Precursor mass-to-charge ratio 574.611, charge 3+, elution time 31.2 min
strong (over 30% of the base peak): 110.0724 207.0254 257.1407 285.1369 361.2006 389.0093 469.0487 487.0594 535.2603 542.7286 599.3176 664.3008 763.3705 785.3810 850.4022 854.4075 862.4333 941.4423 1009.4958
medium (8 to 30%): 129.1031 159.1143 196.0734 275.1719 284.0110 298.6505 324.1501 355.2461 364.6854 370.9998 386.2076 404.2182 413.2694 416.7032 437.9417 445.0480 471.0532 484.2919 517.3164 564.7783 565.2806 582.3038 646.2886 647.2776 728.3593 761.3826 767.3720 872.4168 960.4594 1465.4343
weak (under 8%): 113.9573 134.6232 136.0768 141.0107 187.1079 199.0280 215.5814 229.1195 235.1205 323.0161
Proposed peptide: RVVEDEGSSVEMEQK - 99%
Modified residues: none | Calculated mass: 1720.7938 Da | Bond coverage: 11 of 14 | Neutral mass: 1720.811 Da | Order not shown by the fragments: R1-V3, Q14-K15
Fragment assignments: 599.3176 (b_5), 664.3008 (y_5), 785.3810 (b_7), 941.4423 (b_9-H2O), 535.2603 (y_4), 850.4022 (y_7), 763.3705 (y_6), 854.4075 (b_8-H2O), 728.3593 (b_6), 872.4168 (b_8), 484.2919 (b_4), 386.2076 (y_3-H2O), 646.2886 (y_5-H2O), 129.1031 (y_1-H2O), 355.2461 (b_3), 275.1719 (y_2), 404.2182 (y_3), 767.3720 (b_7-H2O), 159.1143 (int. SV-CO), 647.2776 (y_5-NH3), 364.6854 (b_6^2), 416.7032 (y_7-H2O^2), 187.1079 (int. SV), 229.1195 (int. VE)

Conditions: The sample material stems from Homo sapiens. The peptides result from digestion with trypsin. Fragment ions were generated by HCD.